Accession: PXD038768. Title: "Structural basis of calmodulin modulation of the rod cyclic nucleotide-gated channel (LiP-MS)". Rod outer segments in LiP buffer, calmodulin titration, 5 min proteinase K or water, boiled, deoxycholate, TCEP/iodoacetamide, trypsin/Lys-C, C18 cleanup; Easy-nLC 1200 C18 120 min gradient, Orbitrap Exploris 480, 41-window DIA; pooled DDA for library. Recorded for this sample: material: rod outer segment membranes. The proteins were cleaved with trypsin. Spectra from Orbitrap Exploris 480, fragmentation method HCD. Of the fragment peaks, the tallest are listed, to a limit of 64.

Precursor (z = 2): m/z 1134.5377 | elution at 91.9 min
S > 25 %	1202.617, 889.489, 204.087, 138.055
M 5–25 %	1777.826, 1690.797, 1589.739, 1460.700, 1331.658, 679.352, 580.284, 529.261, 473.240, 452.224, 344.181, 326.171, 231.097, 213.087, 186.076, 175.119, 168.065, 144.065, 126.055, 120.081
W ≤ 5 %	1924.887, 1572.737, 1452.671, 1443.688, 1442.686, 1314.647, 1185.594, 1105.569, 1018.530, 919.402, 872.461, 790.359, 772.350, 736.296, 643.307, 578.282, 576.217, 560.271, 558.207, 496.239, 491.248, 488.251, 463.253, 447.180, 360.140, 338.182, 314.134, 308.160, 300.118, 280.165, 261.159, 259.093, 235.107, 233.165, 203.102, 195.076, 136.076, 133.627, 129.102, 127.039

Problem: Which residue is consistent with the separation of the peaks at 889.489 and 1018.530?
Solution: For a gap of 129.041, the match is glutamate (E), with residue mass 129.043.

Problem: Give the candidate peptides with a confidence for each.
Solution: ETLFSTEEEPSEPLVQNYR (99%)

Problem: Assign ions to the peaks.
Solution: [(120.081, "Imm-F"), (136.076, "Imm-Y"), (175.119, "y1"), (203.102, "a2"), (213.087, "b2-18"), (231.097, "b2"), (233.165, "internal LF-28"), (235.107, "internal FS"), (259.093, "internal EE"), (261.159, "internal LF"), (314.134, "internal EPS"), (326.171, "b3-18"), (338.182, "y2"), (344.181, "b3"), (360.140, "internal TEE"), (452.224, "y3"), (463.253, "a4"), (473.240, "b4-18"), (491.248, "b4"), (560.271, "b5-18"), (578.282, "b5"), (580.284, "y4"), (679.352, "y5"), (790.359, "b7-18"), (872.461, "y7-17"), (889.489, "y7"), (919.402, "b8-18"), (1018.530, "y8"), (1105.569, "y9"), (1185.594, "y10-17"), (1202.617, "y10"), (1331.658, "y11"), (1442.686, "y12-18"), (1443.688, "y12-18 13C"), (1460.700, "y12"), (1690.797, "y14"), (1777.826, "y15"), (1924.887, "y16")]

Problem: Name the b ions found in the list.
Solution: b2, b3, b4 and b5.

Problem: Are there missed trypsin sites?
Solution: No site was missed.

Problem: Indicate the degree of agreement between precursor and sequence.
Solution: Calculated m/z 1134.5370 implies an error of +0.7 ppm.

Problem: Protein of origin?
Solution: carbonic anhydrase (CA14, E1BHD3), residues 246 to 264.